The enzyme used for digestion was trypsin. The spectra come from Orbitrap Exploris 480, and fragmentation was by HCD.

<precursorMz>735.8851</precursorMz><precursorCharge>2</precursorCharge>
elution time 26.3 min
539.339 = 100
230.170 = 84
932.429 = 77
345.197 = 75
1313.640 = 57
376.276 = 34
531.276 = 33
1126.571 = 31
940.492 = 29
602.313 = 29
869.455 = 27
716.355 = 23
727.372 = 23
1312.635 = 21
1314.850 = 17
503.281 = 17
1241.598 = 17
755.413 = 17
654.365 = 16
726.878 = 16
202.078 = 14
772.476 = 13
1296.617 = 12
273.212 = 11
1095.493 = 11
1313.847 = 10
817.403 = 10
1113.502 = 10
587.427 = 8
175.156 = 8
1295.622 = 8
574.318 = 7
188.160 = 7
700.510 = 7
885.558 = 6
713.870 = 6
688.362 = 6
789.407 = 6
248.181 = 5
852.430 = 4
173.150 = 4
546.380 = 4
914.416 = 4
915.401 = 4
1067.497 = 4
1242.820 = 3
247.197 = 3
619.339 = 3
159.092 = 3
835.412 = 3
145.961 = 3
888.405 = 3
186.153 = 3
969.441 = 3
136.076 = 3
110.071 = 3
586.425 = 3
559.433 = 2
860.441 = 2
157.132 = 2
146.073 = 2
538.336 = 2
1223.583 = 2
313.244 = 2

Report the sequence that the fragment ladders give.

The precursor has m/z 735.8851 and charge 2+, which gives a neutral mass of 1469.756 Da.

y ions in order from the C-terminus, measured from water plus a proton (19.018):
y1 376.276: +357.258 = K(+229.16)
y2 539.339: +163.063 = Y
y3 654.365: +115.026 = D
y4 755.413: +101.048 = T
y5 869.455: +114.042 = N
y6 940.492: +71.037 = A
y7 1126.571: +186.079 = W
How far from the last y ion to MH+? 344.19 = D with the terminal +229.16

The b ladder begins at 1.007 (a proton) and is read from the N-terminus:
b1 345.197: +344.190 = D with the terminal +229.16
b2 531.276: +186.079 = W
b3 602.313: +71.037 = A
b4 716.355: +114.042 = N
b5 817.403: +101.048 = T
b6 932.429: +115.026 = D
b7 1095.493: +163.064 = Y
Remaining mass between the last b ion and MH+ - H2O: 357.26 = K(+229.16)

The sequence assigned to this spectrum is (tmt)-DWANTDYK(tmt), and its computed mass is 1469.756 Da.

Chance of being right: 0.99
What each peak is: [(136.076, "imm Y"), (159.092, "imm W"), (230.170, "cleaved tag"), (345.197, "b1"), (376.276, "y1"), (503.281, "a2"), (531.276, "b2"), (539.339, "y2"), (574.318, "a3"), (602.313, "b3"), (654.365, "y3"), (688.362, "a4"), (716.355, "b4"), (726.878, "prec-H2O 2+"), (727.372, "prec-NH3 2+"), (755.413, "y4"), (789.407, "a5"), (817.403, "b5"), (852.430, "y5-NH3"), (869.455, "y5"), (914.416, "b6-H2O"), (915.401, "b6-NH3"), (932.429, "b6"), (940.492, "y6"), (1067.497, "a7"), (1095.493, "b7"), (1126.571, "y7")]